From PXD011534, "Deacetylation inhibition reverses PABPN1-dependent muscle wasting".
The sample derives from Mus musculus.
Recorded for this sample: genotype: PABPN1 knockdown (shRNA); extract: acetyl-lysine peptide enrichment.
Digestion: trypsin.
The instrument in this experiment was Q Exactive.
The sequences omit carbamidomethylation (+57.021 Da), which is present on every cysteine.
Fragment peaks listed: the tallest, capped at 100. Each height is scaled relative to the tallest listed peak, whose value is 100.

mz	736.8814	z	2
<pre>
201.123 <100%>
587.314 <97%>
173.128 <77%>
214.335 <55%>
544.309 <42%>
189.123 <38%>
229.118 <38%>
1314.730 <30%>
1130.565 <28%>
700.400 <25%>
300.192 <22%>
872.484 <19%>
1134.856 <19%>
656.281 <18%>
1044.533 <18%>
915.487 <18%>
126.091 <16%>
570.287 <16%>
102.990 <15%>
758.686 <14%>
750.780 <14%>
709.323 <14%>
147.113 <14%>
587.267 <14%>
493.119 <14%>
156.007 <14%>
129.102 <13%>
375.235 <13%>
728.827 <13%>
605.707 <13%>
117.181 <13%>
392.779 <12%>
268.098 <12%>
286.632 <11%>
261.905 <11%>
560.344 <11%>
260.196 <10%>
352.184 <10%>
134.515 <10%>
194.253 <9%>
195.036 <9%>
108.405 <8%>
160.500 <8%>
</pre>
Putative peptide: SLVEESQLPDGK[Carbamyl]K [90%]
Chemical formula: C62H105N17O24; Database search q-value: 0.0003; Measured neutral mass: 1471.748 Da; Residues whose order the peaks leave open: S1-L2, S6-Q7, P9-D10, G11-K12
Fragment matches:
129.102  y1-H2O
147.113  y1
173.128  a2
201.123  b2
229.118  VE internal
300.192  b3
375.235  y3
570.287  y5-NH3
587.314  y5
700.400  y6
915.487  y8
1044.533  y9